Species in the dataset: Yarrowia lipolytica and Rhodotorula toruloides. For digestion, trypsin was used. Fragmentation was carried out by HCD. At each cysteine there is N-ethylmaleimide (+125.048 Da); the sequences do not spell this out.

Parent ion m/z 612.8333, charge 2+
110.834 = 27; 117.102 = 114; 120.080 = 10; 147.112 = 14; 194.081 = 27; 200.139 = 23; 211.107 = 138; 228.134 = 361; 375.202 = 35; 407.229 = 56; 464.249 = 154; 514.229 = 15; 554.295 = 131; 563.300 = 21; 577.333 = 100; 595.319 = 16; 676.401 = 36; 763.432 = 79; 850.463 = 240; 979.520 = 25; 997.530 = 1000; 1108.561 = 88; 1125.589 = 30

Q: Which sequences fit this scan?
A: VQFSSVLGPYK (99%)

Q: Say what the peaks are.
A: {"y9": 997.530, "b2": 228.134, "y8": 850.463, "y4": 464.249, "b2-NH3": 211.107, "y10-H2O++": 554.295, "y5": 577.333, "y10-NH3": 1108.561, "y7": 763.432, "y3": 407.229, "y6": 676.401, "b3": 375.202, "y10": 1125.589, "y9-H2O": 979.520, "a2": 200.139, "y10++": 563.300, "y1": 147.112, "immonium F": 120.080}